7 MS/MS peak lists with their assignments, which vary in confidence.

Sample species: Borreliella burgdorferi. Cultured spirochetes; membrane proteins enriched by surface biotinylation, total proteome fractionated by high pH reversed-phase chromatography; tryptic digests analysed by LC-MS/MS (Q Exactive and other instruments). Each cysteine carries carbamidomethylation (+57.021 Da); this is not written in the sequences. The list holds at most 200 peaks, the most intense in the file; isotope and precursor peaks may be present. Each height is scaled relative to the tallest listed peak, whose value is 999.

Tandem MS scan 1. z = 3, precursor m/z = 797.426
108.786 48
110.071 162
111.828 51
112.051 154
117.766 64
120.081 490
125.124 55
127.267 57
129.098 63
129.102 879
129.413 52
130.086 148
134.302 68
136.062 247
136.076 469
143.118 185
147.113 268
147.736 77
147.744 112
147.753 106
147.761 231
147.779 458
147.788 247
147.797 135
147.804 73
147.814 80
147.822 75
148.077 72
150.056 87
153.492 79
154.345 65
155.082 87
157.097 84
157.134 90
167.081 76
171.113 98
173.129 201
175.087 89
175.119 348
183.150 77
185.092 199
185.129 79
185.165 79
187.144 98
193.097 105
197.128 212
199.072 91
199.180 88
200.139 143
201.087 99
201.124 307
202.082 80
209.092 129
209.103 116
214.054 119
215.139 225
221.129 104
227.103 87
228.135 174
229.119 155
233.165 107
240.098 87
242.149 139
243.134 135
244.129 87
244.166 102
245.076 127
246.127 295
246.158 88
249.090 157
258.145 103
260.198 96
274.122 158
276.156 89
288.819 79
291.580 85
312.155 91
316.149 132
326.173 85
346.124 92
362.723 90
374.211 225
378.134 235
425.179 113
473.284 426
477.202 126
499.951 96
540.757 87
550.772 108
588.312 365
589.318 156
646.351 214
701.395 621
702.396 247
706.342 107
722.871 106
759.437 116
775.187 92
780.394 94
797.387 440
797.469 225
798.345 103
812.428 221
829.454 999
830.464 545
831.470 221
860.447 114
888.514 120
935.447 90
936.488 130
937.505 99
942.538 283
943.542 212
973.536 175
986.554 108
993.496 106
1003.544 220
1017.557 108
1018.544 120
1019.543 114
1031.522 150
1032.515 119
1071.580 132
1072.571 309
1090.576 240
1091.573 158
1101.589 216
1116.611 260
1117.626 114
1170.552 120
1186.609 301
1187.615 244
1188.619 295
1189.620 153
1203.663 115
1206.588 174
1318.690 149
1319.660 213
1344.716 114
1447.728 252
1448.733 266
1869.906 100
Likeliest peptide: no confident match

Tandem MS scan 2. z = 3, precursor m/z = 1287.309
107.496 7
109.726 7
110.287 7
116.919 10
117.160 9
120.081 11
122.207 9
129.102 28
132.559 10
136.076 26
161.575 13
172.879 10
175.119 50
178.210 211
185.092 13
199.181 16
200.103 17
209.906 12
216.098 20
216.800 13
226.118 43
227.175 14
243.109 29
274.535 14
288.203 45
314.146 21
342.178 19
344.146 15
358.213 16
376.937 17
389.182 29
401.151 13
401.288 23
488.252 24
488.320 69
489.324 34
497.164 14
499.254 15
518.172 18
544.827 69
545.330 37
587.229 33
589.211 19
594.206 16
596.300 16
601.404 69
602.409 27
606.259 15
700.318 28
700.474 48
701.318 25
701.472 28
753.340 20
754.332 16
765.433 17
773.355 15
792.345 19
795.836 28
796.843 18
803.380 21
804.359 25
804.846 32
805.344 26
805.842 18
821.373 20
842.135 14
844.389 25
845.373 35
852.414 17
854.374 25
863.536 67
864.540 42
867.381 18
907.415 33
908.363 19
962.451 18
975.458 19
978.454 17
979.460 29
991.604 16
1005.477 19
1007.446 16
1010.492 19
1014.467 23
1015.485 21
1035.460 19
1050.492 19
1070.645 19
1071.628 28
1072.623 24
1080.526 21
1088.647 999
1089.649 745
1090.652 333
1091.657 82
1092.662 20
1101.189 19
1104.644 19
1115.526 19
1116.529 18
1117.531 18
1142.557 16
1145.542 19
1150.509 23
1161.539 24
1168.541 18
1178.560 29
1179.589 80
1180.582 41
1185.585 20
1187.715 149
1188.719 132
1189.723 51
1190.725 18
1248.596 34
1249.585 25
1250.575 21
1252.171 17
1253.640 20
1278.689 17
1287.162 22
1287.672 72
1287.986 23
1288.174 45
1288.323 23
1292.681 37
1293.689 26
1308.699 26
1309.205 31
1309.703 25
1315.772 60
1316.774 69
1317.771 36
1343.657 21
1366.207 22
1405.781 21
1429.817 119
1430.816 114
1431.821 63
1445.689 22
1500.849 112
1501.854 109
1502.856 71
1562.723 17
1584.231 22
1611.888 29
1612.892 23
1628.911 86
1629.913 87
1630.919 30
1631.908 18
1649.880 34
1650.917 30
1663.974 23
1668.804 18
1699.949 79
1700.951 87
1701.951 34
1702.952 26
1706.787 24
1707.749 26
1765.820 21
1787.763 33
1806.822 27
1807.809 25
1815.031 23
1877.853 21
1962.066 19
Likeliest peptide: not identified

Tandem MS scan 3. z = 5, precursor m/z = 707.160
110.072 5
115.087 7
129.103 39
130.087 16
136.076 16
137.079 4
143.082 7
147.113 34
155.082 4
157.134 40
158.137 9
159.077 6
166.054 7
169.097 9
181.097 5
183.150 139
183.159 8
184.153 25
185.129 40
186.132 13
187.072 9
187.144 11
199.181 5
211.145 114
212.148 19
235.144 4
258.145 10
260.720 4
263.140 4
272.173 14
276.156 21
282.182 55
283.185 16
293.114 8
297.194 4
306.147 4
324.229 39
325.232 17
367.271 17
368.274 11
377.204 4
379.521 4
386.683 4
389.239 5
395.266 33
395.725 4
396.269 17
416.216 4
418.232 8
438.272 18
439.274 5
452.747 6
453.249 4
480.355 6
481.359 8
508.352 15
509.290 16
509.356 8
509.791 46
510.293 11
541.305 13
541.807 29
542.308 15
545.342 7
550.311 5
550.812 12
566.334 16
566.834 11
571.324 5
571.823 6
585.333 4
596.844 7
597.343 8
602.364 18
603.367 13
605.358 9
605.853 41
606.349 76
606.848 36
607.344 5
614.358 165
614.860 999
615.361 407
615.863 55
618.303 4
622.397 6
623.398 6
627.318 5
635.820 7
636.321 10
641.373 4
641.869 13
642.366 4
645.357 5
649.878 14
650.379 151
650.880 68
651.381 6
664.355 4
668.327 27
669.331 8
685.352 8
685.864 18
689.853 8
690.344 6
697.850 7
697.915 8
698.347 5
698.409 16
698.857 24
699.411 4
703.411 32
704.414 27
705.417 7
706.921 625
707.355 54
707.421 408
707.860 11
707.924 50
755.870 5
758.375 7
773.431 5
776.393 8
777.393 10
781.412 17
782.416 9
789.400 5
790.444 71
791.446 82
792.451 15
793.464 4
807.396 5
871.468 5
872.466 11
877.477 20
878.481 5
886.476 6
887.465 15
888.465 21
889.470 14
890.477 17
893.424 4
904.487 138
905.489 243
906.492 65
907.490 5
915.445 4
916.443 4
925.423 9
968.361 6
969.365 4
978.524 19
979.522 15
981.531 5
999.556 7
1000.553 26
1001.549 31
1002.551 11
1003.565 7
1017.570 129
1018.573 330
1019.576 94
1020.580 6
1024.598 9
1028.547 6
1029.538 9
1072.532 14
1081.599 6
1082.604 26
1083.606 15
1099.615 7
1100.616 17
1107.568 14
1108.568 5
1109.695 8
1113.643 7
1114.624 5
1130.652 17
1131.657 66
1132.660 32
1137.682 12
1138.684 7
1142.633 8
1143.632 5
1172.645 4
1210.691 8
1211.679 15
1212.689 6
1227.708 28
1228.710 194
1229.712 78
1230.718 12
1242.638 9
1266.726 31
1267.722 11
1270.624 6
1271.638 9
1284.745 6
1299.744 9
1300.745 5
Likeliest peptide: no confident match

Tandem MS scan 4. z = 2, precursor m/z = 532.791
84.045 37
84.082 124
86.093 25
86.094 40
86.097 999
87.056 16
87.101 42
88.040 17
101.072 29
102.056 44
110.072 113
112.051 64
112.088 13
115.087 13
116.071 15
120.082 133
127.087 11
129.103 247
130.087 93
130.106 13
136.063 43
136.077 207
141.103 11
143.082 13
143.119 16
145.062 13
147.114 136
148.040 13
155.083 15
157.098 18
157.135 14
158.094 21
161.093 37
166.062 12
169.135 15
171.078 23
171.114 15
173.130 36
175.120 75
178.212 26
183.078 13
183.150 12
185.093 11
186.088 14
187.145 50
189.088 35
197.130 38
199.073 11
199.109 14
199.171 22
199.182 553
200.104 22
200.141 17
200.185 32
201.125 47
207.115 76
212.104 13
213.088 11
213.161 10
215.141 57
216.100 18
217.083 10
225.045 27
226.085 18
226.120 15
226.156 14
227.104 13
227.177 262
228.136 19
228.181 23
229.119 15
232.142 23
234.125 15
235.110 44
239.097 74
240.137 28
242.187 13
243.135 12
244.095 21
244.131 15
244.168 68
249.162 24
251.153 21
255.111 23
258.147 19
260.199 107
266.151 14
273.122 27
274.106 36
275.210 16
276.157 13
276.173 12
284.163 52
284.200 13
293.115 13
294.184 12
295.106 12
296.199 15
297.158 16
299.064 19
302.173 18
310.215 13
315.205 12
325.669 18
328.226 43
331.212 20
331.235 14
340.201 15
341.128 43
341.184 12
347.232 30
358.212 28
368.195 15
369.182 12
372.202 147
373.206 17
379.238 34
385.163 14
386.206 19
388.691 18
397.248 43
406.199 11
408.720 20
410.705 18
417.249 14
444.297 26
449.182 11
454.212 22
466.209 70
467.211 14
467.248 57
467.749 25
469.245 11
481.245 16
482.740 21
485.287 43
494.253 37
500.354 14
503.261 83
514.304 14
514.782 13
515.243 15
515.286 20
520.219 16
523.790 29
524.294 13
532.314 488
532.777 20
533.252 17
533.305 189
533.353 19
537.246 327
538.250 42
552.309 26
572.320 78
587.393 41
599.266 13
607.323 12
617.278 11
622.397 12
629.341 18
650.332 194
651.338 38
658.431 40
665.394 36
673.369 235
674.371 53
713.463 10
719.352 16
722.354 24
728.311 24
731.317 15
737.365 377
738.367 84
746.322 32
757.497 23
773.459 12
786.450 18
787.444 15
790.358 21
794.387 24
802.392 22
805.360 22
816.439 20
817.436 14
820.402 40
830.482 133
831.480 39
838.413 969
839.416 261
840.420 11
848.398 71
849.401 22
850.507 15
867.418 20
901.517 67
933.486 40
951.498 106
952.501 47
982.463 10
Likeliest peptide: LISS(ph)LQVPK (70%); alternatively LIS(ph)SLQVPK (30%)
Labelled peaks for the first candidate: 84.045 (imm. Q-17) | 84.082 (imm. K-17) | 86.097 (imm. L/I) | 87.101 (imm. L/I M+1) | 101.072 (imm. Q) | 129.103 (y(1)-18) | 130.087 (y(1)-17) | 130.106 (y(1)-18 M+1) | 147.114 (y(1)) | 169.135 (int. VP-28) | 173.130 (int. IS-28) | 197.130 (int. VP) | 199.182 (a(2)) | 200.141 (int. QV-28) | 200.185 (a(2) M+1) | 201.125 (int. IS) | 226.156 (y(2)-18) | 227.177 (b(2)) | 228.136 (int. QV) | 228.181 (b(2) M+1) | 244.168 (y(2)) | 296.199 (b(3)-18) | 410.705 (y(7)-18^2) | 467.248 (y(8)-18^2) | 467.749 (y(8)-18^2 M+1) | 523.790 (parent-18^2) | 524.294 (parent-18^2 M+1) | 722.354 (b(6)) | 820.402 (y(7)-18) | 838.413 (y(7)) | 839.416 (y(7) M+1) | 840.420 (y(7) M+2) | 933.486 (y(8)-18) | 951.498 (y(8)) | 952.501 (y(8) M+1)

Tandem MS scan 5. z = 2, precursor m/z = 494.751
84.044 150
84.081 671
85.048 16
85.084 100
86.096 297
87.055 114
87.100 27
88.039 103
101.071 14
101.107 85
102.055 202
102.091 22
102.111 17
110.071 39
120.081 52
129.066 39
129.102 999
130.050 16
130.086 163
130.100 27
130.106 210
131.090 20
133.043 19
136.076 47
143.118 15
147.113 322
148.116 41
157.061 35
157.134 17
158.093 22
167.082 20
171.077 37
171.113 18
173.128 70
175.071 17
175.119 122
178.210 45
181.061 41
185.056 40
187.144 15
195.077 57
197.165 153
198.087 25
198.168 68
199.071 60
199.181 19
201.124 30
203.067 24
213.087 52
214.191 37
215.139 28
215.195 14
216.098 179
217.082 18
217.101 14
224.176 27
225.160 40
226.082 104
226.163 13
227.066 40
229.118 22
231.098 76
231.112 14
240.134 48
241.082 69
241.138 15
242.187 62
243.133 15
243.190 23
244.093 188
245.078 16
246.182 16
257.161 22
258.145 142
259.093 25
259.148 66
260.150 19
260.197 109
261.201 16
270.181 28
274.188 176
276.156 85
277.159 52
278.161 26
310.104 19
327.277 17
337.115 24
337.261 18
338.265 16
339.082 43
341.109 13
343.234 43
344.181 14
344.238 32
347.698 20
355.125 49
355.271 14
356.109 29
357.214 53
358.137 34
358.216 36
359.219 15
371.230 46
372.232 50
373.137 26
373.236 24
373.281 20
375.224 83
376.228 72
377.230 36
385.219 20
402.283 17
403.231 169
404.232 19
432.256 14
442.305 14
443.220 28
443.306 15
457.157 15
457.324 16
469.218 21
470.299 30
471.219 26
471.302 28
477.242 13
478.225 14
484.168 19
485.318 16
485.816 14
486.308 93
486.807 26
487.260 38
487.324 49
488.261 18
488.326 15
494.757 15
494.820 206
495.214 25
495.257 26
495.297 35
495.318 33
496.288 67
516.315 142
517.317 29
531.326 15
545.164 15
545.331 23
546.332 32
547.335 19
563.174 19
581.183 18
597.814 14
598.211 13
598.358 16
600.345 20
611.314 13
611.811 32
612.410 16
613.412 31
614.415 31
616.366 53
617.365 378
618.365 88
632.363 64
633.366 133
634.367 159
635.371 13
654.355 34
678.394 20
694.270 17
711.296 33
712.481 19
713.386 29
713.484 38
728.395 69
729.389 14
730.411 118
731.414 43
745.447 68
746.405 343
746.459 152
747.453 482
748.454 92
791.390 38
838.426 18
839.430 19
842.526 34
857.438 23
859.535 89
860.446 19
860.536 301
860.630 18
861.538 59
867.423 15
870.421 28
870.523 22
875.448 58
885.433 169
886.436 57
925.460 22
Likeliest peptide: unknown

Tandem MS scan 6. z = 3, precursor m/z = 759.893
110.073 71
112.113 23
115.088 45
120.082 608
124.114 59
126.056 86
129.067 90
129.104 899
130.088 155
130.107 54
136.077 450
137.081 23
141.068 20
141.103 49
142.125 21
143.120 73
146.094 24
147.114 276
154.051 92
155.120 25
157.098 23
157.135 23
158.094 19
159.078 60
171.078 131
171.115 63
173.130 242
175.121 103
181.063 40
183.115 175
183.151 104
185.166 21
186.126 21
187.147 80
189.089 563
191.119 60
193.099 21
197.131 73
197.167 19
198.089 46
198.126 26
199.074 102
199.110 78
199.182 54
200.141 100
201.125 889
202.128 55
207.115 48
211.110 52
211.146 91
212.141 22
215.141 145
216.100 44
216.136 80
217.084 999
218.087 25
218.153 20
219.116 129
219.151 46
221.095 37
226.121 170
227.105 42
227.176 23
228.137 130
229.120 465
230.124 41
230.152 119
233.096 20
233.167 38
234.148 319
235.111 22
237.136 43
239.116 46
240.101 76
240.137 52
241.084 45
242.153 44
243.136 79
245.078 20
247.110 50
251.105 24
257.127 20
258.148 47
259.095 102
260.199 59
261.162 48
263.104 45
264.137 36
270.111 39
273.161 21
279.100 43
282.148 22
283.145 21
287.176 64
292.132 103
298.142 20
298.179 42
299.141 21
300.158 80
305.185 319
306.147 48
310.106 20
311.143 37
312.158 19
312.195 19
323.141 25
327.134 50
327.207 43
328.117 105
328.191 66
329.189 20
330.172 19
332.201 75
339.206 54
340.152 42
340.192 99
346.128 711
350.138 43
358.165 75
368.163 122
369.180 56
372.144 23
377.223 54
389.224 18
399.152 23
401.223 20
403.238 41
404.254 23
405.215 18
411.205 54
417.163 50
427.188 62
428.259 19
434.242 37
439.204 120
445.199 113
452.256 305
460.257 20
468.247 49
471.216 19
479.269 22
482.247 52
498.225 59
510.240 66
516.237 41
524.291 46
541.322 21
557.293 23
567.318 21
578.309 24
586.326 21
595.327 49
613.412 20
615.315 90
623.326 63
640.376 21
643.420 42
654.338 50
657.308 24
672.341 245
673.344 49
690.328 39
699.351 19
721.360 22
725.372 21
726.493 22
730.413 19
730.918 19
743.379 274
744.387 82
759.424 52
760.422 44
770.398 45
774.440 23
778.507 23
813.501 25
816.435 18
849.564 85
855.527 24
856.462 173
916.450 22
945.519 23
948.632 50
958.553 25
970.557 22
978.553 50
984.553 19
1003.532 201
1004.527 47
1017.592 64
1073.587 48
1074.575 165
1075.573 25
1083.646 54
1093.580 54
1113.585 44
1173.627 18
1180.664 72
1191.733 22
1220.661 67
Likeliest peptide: no reliable match

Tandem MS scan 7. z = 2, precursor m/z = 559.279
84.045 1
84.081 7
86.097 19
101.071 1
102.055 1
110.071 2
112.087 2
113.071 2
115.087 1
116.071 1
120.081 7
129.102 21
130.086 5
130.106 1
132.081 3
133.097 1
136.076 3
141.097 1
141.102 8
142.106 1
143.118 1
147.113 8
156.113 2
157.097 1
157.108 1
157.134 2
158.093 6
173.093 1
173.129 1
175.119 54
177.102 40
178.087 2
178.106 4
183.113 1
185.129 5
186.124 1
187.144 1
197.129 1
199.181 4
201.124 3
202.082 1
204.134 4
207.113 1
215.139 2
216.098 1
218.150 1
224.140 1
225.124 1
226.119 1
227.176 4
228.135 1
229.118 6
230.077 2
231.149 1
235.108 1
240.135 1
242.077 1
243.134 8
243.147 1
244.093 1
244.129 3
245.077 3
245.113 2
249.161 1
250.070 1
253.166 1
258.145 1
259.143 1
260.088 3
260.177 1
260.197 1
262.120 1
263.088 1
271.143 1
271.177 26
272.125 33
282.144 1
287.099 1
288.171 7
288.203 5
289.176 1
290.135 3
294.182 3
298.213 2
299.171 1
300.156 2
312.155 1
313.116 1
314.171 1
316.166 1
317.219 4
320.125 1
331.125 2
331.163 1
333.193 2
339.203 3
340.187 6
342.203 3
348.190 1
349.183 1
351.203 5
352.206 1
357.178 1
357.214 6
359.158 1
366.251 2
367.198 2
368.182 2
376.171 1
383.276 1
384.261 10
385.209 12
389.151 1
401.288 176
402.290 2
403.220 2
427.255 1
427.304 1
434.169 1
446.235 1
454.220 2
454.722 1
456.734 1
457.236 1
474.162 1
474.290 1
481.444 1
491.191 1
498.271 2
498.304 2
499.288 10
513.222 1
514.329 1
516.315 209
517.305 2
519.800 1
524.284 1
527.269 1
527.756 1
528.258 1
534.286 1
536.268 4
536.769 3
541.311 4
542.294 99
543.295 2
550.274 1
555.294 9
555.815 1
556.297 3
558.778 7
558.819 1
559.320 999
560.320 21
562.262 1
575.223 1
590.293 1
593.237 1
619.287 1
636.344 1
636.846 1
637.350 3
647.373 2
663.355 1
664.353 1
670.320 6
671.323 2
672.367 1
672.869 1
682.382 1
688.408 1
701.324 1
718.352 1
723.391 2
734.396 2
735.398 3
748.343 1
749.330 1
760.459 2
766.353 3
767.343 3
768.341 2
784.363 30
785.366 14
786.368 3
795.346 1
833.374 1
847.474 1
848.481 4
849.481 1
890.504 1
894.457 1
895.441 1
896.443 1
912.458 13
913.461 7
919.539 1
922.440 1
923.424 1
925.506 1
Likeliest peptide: not identified